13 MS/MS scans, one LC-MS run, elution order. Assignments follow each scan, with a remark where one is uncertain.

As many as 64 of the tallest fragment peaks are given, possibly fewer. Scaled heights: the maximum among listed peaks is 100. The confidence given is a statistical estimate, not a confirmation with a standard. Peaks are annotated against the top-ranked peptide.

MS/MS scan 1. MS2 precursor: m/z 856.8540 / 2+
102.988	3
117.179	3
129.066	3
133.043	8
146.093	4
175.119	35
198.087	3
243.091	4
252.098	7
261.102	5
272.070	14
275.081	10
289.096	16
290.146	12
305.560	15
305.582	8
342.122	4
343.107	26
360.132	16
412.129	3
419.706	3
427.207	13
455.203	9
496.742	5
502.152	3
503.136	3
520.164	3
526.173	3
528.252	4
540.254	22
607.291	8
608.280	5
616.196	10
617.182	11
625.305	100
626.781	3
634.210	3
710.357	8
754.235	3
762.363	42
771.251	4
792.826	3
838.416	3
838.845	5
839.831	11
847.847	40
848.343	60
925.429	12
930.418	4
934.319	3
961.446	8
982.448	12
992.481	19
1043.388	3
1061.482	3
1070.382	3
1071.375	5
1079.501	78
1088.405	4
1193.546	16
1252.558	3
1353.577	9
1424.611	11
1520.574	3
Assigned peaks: 175.12 is y1 +R, 290.15 is y2 +D, 427.21 is y3 +H, 528.25 is y4 +T, 625.31 is y5 +P, 762.36 is y6 +H, 925.43 is y7 +Y, 982.45 is y8 +G, 1079.50 is y9 +P, 540.25 is y9(2+), 1193.55 is y10 +N, 1353.58 is y11 +C[Carbamidomethyl], 1424.61 is y12 +A, 792.83 is y13(2+) +C[Carbamidomethyl], 289.10 is b2 +QC[Carbamidomethyl], 360.13 is b3 +A, 520.16 is b4 +C[Carbamidomethyl], 634.21 is b5 +N, 1088.41 is b9, 607.29 is y5-H2O, 608.28 is y5-NH3, 1061.48 is y9-H2O, 272.07 is b2-NH3, 342.12 is b3-H2O, 343.11 is b3-NH3, 502.15 is b4-H2O, 503.14 is b4-NH3, 616.20 is b5-H2O, 617.18 is b5-NH3, 771.25 is b7-NH3, 934.32 is b8-NH3, 1071.38 is b9-NH3, 1520.57 is b13-H2O, 261.10 is a2, 847.85 is precursor-H2O(2+), 848.34 is precursor-NH3(2+), 275.08 is int. C[Carbamidomethyl]N, 455.20 is int. PGYH, 133.04 is Imm-C(cam)
Best match: QC[Carbamidomethyl]AC[Carbamidomethyl]NPGYHPTHDR
Match probability: 99%
Monoisotopic mass: 1711.6944 Da; Matched intensity: 83%; Cleavages seen: 13 of 13; Taxon: Mus musculus; Peptide ends: one end was not made by the enzyme

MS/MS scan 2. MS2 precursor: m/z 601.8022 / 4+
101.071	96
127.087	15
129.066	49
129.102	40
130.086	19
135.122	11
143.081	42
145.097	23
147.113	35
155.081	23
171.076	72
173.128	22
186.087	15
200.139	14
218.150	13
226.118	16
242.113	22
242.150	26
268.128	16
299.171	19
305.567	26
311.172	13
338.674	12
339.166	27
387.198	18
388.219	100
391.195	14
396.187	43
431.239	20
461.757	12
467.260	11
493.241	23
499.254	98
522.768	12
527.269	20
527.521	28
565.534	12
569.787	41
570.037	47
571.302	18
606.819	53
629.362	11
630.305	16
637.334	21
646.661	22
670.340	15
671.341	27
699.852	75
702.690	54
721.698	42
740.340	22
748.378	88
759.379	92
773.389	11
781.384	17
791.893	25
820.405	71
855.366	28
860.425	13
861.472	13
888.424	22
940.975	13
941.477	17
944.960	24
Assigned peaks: 147.11 is y1 +K, 218.15 is y2 +A, 388.22 is y4 +P[Oxidation]G, 629.36 is y7 +AGL, 571.30 is y12(2+), 606.82 is y13(2+) +A, 671.34 is y14(2+) +E, 699.85 is y15(2+) +G, 748.38 is y16(2+) +P, 499.25 is y16(3+), 791.89 is y17(2+) +S, 820.41 is y18(2+) +G, 940.98 is y20(2+) +P[Oxidation]K, 646.66 is y21(3+) +G, 670.34 is y22(3+) +A, 702.69 is y23(3+) +P, 721.70 is y24(3+) +G, 759.38 is y25(3+) +P[Oxidation], 569.79 is y25(4+), 129.07 is b2 +GA, 242.11 is b3 +P[Oxidation], 396.19 is b5 +GP, 888.42 is b20(2+), 129.10 is y1-H2O, 130.09 is y1-NH3, 200.14 is y2-H2O, 101.07 is a2, 127.09 is int. GP-CO, 143.08 is int. P[Oxidation]G-CO, 155.08 is int. GP, 171.08 is int. P[Oxidation]G, 226.12 is int. GPA, 242.15 is int. P[Oxidation]K, 268.13 is int. P[Oxidation]GP, 299.17 is int. GP[Oxidation]K, 339.17 is int. AP[Oxidation]GP, 467.26 is int. PAGP[Oxidation]K, 570.04 is y25(4+) M+1, 941.48 is y20(2+) M+1
Best match: GAP[Oxidation]GPAGP[Oxidation]KGSPGEAGRP[Oxidation]GEAGLP[Oxidation]GAK
Match probability: 55%
Alternatives: GAP[Oxidation]GP[Oxidation]AGPKGSPGEAGRP[Oxidation]GEAGLP[Oxidation]GAK (confidence 10%); another sequence or form (confidence 35%)
These differ only in where the modification sits.

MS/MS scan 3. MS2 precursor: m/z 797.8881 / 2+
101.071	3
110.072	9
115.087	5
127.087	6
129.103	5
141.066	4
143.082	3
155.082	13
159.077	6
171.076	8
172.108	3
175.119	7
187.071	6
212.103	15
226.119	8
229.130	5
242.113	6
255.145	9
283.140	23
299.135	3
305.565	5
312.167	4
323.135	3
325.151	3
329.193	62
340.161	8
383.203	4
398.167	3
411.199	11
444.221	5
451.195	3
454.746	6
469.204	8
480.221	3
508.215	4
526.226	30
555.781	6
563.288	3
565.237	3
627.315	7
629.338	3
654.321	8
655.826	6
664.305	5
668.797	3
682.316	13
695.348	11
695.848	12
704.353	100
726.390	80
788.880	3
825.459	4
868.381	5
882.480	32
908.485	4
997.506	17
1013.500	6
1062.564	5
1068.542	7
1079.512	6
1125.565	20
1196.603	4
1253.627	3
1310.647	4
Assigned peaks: 175.12 is y1 +R, 329.19 is y3 +GP, 444.22 is y4 +D, 629.34 is y6 +GK, 726.39 is y7 +P, 825.46 is y8 +V, 882.48 is y9 +G, 997.51 is y10 +D, 1068.54 is y11 +A, 1125.57 is y12 +G, 563.29 is y12(2+), 1196.60 is y13 +A, 1253.63 is y14 +G, 627.32 is y14(2+), 1310.65 is y15 +G, 655.83 is y15(2+), 704.35 is y16(2+) +P, 187.07 is b2 +GE, 398.17 is b5 +PGG, 469.20 is b6 +A, 526.23 is b7 +G, 868.38 is b11, 255.15 is y2-NH3, 312.17 is y3-NH3, 695.35 is y16-H2O(2+), 323.14 is b4-H2O, 451.20 is b6-H2O, 508.22 is b7-H2O, 159.08 is a2, 127.09 is int. PG-CO, 155.08 is int. PG, 212.10 is int. PGG, 283.14 is int. PGGA, 340.16 is int. PGGAG, 411.20 is int. PGGAGA, 695.85 is y16-H2O(2+) M+1
Best match: GEPGGAGADGVPGKDGPR via the M+1 peak
Match probability: 99%
Monoisotopic mass: 1592.7543 Da; Matched intensity: 79%; Cleavages seen: 14 of 17; Taxon: Mus musculus

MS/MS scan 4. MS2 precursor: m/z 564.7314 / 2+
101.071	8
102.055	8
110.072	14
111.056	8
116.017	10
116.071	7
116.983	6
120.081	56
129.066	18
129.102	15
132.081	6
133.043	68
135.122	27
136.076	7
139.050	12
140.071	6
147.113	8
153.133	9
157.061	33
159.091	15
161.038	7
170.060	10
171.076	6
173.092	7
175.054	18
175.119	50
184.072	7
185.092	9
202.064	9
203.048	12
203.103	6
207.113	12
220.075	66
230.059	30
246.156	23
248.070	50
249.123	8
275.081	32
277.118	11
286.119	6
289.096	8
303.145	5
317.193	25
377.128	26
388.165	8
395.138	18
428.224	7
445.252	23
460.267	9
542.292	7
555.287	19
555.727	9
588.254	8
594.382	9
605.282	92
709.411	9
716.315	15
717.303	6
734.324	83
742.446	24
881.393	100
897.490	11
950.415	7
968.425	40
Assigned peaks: 175.12 is y1 +R, 246.16 is y2 +A, 317.19 is y3 +A, 445.25 is y4 +Q, 605.28 is y5 +C[Carbamidomethyl], 303.15 is y5(2+), 734.32 is y6 +E, 881.39 is y7 +F, 968.43 is y8 +S, 248.07 is b2 +C[Carbamidomethyl]S, 395.14 is b3 +F, 428.22 is y4-NH3, 588.25 is y5-NH3, 716.32 is y6-H2O, 717.30 is y6-NH3, 950.42 is y8-H2O, 230.06 is b2-H2O, 377.13 is b3-H2O, 133.04 is a1, 220.08 is a2, 555.73 is precursor-H2O(2+), 249.12 is int. FE-CO, 277.12 is int. FE, 289.10 is int. C[Carbamidomethyl]Q, 101.07 is Imm-Q, 102.06 is Imm-E, 120.08 is Imm-F
Best match: C[Carbamidomethyl]SFEC[Carbamidomethyl]QAAR
Match probability: 99%
Monoisotopic mass: 1127.4488 Da; Matched intensity: 66%; Cleavages seen: 8 of 8; Taxon: Mus musculus; Peptide ends: one end was not made by the enzyme

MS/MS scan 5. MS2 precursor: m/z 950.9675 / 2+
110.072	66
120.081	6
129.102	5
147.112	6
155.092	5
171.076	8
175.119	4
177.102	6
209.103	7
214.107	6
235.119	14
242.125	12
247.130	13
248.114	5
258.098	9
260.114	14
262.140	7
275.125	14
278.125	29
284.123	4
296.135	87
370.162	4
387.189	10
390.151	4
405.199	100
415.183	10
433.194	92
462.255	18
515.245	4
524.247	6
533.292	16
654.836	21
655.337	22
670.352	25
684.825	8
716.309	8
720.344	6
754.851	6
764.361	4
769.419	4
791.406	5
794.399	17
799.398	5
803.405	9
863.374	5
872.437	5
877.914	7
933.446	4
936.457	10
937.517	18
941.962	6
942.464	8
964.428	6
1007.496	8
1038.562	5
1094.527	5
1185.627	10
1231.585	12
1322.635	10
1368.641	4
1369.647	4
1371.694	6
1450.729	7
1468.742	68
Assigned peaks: 147.11 is y1 +K, 262.14 is y2 +D, 462.26 is y4 +SL, 533.29 is y5 +A, 670.35 is y6 +H, 769.42 is y7 +V, 937.52 is y9 +PA, 1038.56 is y10 +T, 1185.63 is y11 +F, 1371.69 is y13 +AD, 1468.74 is y14 +P, 803.41 is y15(2+) +H, 296.14 is b3 +ASH, 433.19 is b4 +H, 716.31 is b7 +PAD, 863.37 is b8 +F, 964.43 is b9 +T, 1231.59 is b12 +PAV, 1368.64 is b13 +H, 684.83 is b13(2+), 720.34 is b14(2+) +A, 877.91 is b17(2+) +SLD, 129.10 is y1-H2O, 1450.73 is y14-H2O, 794.40 is y15-H2O(2+), 278.13 is b3-H2O, 415.18 is b4-H2O, 754.85 is b15-H2O(2+), 405.20 is a4, 941.96 is precursor-H2O(2+), 942.46 is precursor-NH3(2+), 209.10 is int. HA, 235.12 is int. HP, 247.13 is int. HH-CO, 275.13 is int. HH, 284.12 is int. PAD, 387.19 is int. ASLD, 110.07 is Imm-H, 120.08 is Imm-F, 1369.65 is b13 M+1
Best match: ASHHPADFTPAVHASLDK
Match probability: 99%
Monoisotopic mass: 1899.9228 Da; Matched intensity: 80%; Cleavages seen: 12 of 17; Peptide ends: one end was not made by the enzyme

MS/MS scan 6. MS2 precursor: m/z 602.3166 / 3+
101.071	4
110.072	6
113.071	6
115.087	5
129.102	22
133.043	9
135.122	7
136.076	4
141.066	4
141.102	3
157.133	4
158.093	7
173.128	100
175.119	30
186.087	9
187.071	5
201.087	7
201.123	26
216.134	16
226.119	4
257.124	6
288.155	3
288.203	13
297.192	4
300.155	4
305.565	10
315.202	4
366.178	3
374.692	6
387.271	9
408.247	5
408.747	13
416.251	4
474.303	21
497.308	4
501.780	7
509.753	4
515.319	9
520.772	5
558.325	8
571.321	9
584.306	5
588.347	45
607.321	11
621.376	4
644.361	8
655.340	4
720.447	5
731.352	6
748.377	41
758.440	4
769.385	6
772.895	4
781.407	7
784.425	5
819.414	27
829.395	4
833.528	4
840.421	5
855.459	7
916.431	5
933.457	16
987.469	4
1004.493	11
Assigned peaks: 175.12 is y1 +R, 288.20 is y2 +I, 387.27 is y3 +V, 474.30 is y4 +S, 588.35 is y5 +N, 748.38 is y6 +C[Carbamidomethyl], 374.69 is y6(2+), 819.41 is y7 +A, 933.46 is y8 +N, 1004.49 is y9 +A, 201.12 is b2 +SL, 288.16 is b3 +S, 416.25 is b4 +K, 515.32 is b5 +V, 644.36 is b6 +E, 158.09 is y1-NH3, 571.32 is y5-NH3, 731.35 is y6-NH3, 366.18 is y6-NH3(2+), 916.43 is y8-NH3, 987.47 is y9-NH3, 497.31 is b5-H2O, 173.13 is a2, 186.09 is int. AN, 216.13 is int. SK, 257.12 is int. ANA, 297.19 is int. SKV-H2O, 315.20 is int. SKV, 133.04 is Imm-C(cam)
Best match: SLSKVERANAC[Carbamidomethyl]NSVIR via the M+1 peak
Match probability: 60%
Alternatives: SLSKVERAN[Deamidated]AC[Carbamidomethyl]NSVIR (confidence 25%)
The extra dalton could be deamidation or an isotope peak.
Taxon: Mus musculus

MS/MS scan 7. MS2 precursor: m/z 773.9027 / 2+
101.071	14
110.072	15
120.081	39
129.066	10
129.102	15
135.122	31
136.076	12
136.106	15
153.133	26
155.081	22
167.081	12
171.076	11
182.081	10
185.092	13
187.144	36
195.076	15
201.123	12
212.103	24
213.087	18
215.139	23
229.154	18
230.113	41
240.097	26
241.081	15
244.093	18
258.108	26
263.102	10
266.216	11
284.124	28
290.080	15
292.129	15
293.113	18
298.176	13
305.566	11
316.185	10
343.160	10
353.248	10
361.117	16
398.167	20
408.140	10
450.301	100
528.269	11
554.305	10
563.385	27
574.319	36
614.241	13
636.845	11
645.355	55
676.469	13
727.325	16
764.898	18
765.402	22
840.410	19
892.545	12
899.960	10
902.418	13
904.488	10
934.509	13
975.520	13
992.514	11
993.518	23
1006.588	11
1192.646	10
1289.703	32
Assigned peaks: 153.13 is y1 +K[Label:13C(6)], 266.22 is y2 +L, 353.25 is y3 +S, 450.30 is y4 +P, 563.39 is y5 +L, 676.47 is y6 +I, 892.55 is y8 +SE, 1006.59 is y9 +N, 1192.65 is y11 +GE, 1289.70 is y12 +P, 645.36 is y12(2+), 258.11 is b2 +QE, 135.12 is y1-H2O, 136.11 is y1-NH3, 636.85 is y12-NH3(2+), 240.10 is b2-H2O, 241.08 is b2-NH3, 101.07 is a1, 230.11 is a2, 764.90 is precursor-H2O(2+), 155.08 is int. PG, 167.08 is int. PS-H2O, 185.09 is int. PS, 201.12 is int. SL, 244.09 is int. EN, 284.12 is int. EPG, 298.18 is int. LPS, 398.17 is int. PGEN, 614.24 is int. PGENSE, 765.40 is precursor-H2O(2+) M+1
Best match: QEPGENSEILPSLK[Label:13C(6)]
Match probability: 99%
Monoisotopic mass: 1545.7982 Da; Matched intensity: 55%; Cleavages seen: 10 of 13; Taxon: Mus musculus

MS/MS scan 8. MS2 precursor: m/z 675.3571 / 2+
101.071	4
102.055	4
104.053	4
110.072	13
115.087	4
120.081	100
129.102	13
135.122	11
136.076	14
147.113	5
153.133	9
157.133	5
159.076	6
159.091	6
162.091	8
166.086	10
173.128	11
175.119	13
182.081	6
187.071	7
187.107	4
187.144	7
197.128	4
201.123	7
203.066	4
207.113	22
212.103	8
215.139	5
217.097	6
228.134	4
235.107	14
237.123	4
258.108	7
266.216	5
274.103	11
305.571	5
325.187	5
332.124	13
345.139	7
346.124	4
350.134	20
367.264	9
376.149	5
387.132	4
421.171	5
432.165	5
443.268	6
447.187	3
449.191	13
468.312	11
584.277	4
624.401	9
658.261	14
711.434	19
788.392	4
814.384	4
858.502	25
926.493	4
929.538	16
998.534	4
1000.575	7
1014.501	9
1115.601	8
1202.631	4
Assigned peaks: 153.13 is y1 +K[Label:13C(6)], 266.22 is y2 +L, 367.26 is y3 +T, 468.31 is y4 +T, 624.40 is y6 +GV, 711.43 is y7 +S, 858.50 is y8 +F, 929.54 is y9 +A, 1000.58 is y10 +A, 1115.60 is y11 +D, 1202.63 is y12 +S, 235.11 is b2 +FS, 350.13 is b3 +D, 421.17 is b4 +A, 135.12 is y1-H2O, 217.10 is b2-H2O, 332.12 is b3-H2O, 207.11 is a2, 159.08 is int. DA-CO, 173.13 is int. VT-CO, 187.07 is int. DA, 187.14 is int. TL-CO, 197.13 is int. TL-H2O, 201.12 is int. VT, 203.07 is int. SD, 215.14 is int. TL, 258.11 is int. DAA, 274.10 is int. SDA, 345.14 is int. SDAA, 120.08 is Imm-F
Best match: FSDAAFSGVTTLK[Label:13C(6)]
Match probability: 99%
Monoisotopic mass: 1348.6970 Da; Matched intensity: 64%; Cleavages seen: 11 of 12; Taxon: Mus musculus

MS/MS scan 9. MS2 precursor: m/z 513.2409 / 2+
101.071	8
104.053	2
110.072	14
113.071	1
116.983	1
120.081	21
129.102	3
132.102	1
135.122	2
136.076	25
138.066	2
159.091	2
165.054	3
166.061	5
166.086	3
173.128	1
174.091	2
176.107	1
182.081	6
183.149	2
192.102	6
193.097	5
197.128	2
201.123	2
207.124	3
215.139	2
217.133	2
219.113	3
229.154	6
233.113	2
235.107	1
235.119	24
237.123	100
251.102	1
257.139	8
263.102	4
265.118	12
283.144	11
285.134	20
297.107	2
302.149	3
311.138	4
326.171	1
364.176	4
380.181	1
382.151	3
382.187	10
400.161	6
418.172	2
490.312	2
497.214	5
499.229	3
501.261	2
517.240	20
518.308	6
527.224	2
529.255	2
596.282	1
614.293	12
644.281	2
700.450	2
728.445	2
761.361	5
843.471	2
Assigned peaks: 233.11 is y2 +DV, 380.18 is y3 +F, 517.24 is y4 +H, 614.29 is y5 +P, 761.36 is y6 +F, 265.12 is b2 +TY, 499.23 is y4-H2O, 596.28 is y5-H2O, 237.12 is a2, 207.12 is int. PH-CO, 235.11 is int. FD-CO, 235.12 is int. PH, 257.14 is int. HF-CO, 263.10 is int. FD, 283.14 is int. YF-CO, 285.13 is int. HF, 311.14 is int. YF, 382.19 is int. FPH, 400.16 is int. HFD, 497.21 is int. PHFD, 529.26 is int. FPHF, 110.07 is Imm-H, 120.08 is Imm-F, 136.08 is Imm-Y
Best match: TYFPHFDV
Match probability: 99%
Monoisotopic mass: 1024.4654 Da; Matched intensity: 74%; Cleavages seen: 5 of 7; Peptide ends: one end was not made by the enzyme

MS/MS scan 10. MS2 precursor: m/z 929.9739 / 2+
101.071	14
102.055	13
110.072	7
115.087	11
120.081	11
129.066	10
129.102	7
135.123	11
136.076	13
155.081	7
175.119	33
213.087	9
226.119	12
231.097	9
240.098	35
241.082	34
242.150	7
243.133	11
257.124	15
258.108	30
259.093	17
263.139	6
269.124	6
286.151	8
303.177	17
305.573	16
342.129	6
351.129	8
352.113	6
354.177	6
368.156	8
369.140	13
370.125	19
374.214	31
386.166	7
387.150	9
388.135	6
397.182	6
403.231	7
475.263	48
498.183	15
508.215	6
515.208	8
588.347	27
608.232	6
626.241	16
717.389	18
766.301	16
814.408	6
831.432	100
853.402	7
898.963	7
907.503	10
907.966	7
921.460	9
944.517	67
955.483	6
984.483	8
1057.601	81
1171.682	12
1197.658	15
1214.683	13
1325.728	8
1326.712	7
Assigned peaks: 175.12 is y1 +R, 303.18 is y2 +Q, 374.21 is y3 +A, 475.26 is y4 +T, 588.35 is y5 +L, 717.39 is y6 +E, 831.43 is y7 +N, 944.52 is y8 +I, 1057.60 is y9 +L, 259.09 is b2 +EE, 388.14 is b3 +E, 286.15 is y2-NH3, 814.41 is y7-NH3, 241.08 is b2-H2O, 370.13 is b3-H2O, 498.18 is b4-H2O, 626.24 is b5-H2O, 102.06 is a1, 231.10 is a2, 240.10 is int. EQ-H2O, 243.13 is int. EL, 257.12 is int. QQ, 258.11 is int. EQ, 368.16 is int. EQQ-H2O, 369.14 is int. EEQ-H2O, 386.17 is int. EQQ, 387.15 is int. EEQ, 515.21 is int. EEQQ, 101.07 is Imm-Q
Best match: EEEQQRLINELTAQR via the M+2 peak
Match probability: 70%
Alternatives: EEEQQ[Deamidated]RLINELTAQR via the M+1 peak (confidence 20%)
The extra dalton could be deamidation or an isotope peak.

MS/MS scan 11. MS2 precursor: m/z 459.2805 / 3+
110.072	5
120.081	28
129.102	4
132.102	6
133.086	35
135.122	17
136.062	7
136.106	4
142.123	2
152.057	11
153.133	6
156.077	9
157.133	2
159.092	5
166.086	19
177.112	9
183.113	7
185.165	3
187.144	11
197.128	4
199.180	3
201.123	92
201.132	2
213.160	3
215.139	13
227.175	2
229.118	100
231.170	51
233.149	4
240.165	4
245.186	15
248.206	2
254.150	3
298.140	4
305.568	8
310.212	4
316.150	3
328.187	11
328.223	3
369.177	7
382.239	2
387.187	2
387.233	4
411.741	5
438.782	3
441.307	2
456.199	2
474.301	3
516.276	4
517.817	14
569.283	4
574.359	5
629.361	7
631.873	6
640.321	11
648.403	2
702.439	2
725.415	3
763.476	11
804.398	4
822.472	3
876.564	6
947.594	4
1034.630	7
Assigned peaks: 153.13 is y1 +K[Label:13C(6)], 240.17 is y2 +S, 387.23 is y3 +F, 516.28 is y4 +E, 629.36 is y5 +I, 763.48 is y6 +K[Label:13C(6)], 382.24 is y6(2+), 876.56 is y7 +I, 438.78 is y7(2+), 947.59 is y8 +A, 474.30 is y8(2+), 1034.63 is y9 +S, 517.82 is y9(2+), 574.36 is y10(2+) +L, 631.87 is y11(2+) +D, 229.12 is b2 +ID, 135.12 is y1-H2O, 136.11 is y1-NH3, 201.12 is a2, 248.21 is int. IK[Label:13C(6)], 298.14 is int. DLS-H2O, 316.15 is int. DLS, 387.19 is int. DLSA, 120.08 is Imm-F
Best match: IDLSAIK[Label:13C(6)]IEFSK[Label:13C(6)]
Match probability: 99%
Monoisotopic mass: 1374.8161 Da; Matched intensity: 52%; Cleavages seen: 11 of 11; Taxon: Mus musculus

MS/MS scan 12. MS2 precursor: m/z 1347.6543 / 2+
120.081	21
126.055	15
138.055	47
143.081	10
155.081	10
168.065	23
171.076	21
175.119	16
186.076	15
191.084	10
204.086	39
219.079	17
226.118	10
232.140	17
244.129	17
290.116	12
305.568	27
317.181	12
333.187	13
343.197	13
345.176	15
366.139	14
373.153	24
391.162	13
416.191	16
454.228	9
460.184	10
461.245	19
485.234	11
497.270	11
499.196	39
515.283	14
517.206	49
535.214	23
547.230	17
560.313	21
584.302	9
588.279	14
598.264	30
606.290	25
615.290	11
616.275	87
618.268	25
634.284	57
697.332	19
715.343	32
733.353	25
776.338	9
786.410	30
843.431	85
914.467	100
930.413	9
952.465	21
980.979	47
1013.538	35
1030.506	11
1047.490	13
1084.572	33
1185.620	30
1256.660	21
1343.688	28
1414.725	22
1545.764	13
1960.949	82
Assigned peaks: 175.12 is y1 +R, 232.14 is y2 +G, 333.19 is y3 +T, 461.25 is y4 +Q, 560.31 is y5 +V, 786.41 is y7 +PE, 843.43 is y8 +G, 914.47 is y9 +A, 1013.54 is y10 +V, 1084.57 is y11 +A, 1185.62 is y12 +T, 1256.66 is y13 +A, 1343.69 is y14 +S, 1414.73 is y15 +A, 1545.76 is y16 +M, 1960.95 is y21, 980.98 is y21(2+), 1030.51 is y22(2+) +V, 219.08 is b2 +SM, 290.12 is b3 +A, 391.16 is b4 +T, 535.21 is b6 +SG, 634.28 is b7 +V, 733.35 is b8 +V, 373.15 is b4-H2O, 460.18 is b5-H2O, 517.21 is b6-H2O, 616.28 is b7-H2O, 715.34 is b8-H2O, 191.08 is a2, 606.29 is a7, 155.08 is int. PG, 226.12 is int. AGP, 244.13 is int. SGV, 343.20 is int. SGVV, 345.18 is int. TSGV, 416.19 is int. PGGGF, 454.23 is int. PEVQ, 547.23 is int. PGGGFM, 120.08 is Imm-F
Best match: SMATSGVVPGGGFMASATAVAGPEVQTGR via the M+1 peak
Match probability: 99%
Monoisotopic mass: 2692.2949 Da; Matched intensity: 71%; Cleavages seen: 21 of 28; Taxon: Mus musculus

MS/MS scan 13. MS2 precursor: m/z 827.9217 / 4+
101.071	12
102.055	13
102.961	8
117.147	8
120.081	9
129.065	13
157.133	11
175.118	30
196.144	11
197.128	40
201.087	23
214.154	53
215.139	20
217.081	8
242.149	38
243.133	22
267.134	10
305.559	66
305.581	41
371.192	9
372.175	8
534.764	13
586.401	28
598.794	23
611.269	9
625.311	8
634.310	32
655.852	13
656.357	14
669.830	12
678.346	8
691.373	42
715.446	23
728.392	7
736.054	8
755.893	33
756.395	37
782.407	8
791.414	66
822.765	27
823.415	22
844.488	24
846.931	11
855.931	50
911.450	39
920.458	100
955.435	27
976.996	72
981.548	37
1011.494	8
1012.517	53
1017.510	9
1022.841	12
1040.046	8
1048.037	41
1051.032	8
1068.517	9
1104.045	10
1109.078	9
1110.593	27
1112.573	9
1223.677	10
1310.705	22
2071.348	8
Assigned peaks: 175.12 is y1 +R, 586.40 is y5, 715.45 is y6 +E, 844.49 is y7 +E, 981.55 is y8 +H, 1110.59 is y9 +E, 1223.68 is y10 +L, 1310.71 is y11 +S, 655.85 is y11(2+), 691.37 is y12(2+) +A, 755.89 is y13(2+) +E, 791.41 is y14(2+) +A, 855.93 is y15(2+) +E, 920.46 is y16(2+) +E, 977.00 is y17(2+) +L, 1012.52 is y18(2+) +A, 1048.04 is y19(2+) +A, 1022.84 is y27(3+), 242.15 is b2 +QI, 371.19 is b3 +E, 756.40 is b6 +QEK, 678.35 is b12(2+), 782.41 is y14-H2O(2+), 846.93 is y15-H2O(2+), 911.45 is y16-H2O(2+), 611.27 is b5-NH3, 955.44 is b8-NH3, 1068.52 is b9-NH3, 534.76 is b9-NH3(2+), 598.79 is b10-NH3(2+), 634.31 is b11-NH3(2+), 669.83 is b12-NH3(2+), 101.07 is a1, 214.15 is a2, 728.39 is a6, 823.42 is precursor-NH3(4+), 201.09 is int. EA, 215.14 is int. IE-CO, 217.08 is int. SE, 243.13 is int. IE, 372.18 is int. LEE, 102.06 is Imm-E, 656.36 is y11(2+) M+1
Best match: QIEQEKSELQAALEEAEASLEHEEGKILR via the M+1 peak
Match probability: 95%
Monoisotopic mass: 3306.6579 Da; Matched intensity: 78%; Cleavages seen: 19 of 28; Taxon: Mus musculus

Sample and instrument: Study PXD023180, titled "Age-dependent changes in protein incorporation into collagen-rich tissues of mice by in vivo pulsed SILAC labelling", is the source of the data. In terms of species, the sample is from Mus musculus. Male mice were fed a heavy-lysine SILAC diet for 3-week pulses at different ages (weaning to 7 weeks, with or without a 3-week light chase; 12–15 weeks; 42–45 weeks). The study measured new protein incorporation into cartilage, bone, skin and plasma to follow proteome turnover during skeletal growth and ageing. Sample conditions: treatment: pulsed SILAC heavy lysine diet. Digestion enzyme: trypsin. The spectra were recorded with HCD fragmentation.